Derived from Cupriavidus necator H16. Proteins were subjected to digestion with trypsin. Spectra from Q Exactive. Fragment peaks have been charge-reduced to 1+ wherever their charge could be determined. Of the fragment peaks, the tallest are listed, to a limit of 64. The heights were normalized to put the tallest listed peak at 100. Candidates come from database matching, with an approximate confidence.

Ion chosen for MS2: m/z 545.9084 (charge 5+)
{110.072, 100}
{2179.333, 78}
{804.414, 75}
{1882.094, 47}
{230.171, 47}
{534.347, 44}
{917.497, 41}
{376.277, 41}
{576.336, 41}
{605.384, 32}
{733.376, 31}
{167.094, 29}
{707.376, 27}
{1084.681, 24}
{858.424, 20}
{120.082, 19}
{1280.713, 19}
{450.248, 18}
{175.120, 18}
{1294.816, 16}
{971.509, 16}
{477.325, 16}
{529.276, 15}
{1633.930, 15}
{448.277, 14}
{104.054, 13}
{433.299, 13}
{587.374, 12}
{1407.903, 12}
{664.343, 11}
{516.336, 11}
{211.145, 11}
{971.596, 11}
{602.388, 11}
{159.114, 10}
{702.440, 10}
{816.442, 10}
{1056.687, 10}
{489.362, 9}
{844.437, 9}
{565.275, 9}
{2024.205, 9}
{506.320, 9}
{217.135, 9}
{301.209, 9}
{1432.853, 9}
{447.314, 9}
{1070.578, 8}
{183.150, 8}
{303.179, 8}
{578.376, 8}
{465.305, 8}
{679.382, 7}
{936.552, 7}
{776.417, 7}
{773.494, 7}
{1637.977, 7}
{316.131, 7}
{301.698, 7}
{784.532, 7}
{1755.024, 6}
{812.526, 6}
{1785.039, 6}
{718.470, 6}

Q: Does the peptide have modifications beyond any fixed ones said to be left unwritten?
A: Modified: yes (a TMT 6/10/11-plex tag on the N-terminus, a TMT 6/10/11-plex tag on K8 and carbamidomethylation on H13).

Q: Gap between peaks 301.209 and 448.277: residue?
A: They sit 147.068 apart, and that matches phenylalanine (F) (residue mass 147.068).

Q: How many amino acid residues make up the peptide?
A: Residues: 18.

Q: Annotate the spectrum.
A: 175.12 = y1+ +R, 303.18 = y2+ +Q, 450.25 = y3+ +F, 565.28 = y4+ +D, 664.34 = y5+ +V, 858.42 = y6+ +H(+57.02), 971.51 = y7+ +L, 1070.58 = y8+ +V, 1280.71 = y10+ +PL, 1637.98 = y11+ +K(+229.16), 1785.04 = y12+ +F, 1882.09 = y13+ +P, 301.21 = b1+ +(+229.16)-A, 448.28 = b2+ +F, 576.34 = b3+ +Q, 707.38 = b4+ +M, 844.44 = b5+ +H, 1755.02 = b11+, 679.38 = a4+, 816.44 = a5+, 602.39 = int PFK(+229.16), 812.53 = int PFK(+229.16)PL, 104.05 = Imm-M, 110.07 = Imm-H, 120.08 = Imm-F, 230.17 = cleaved tag

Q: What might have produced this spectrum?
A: (+229.16)-AFQMHPFK(+229.16)PLVLH(+57.02)VDFQR 90%

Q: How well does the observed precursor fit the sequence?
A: By calculation the m/z is 545.9091, which means an error of -1.3 ppm.

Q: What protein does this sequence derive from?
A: Large ribosomal subunit protein bL25 (rplY, Q0KEP9), residues 75 to 92.

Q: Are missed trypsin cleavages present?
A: None present.

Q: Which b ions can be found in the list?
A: b1, b2, b3, b4, b5 and b11.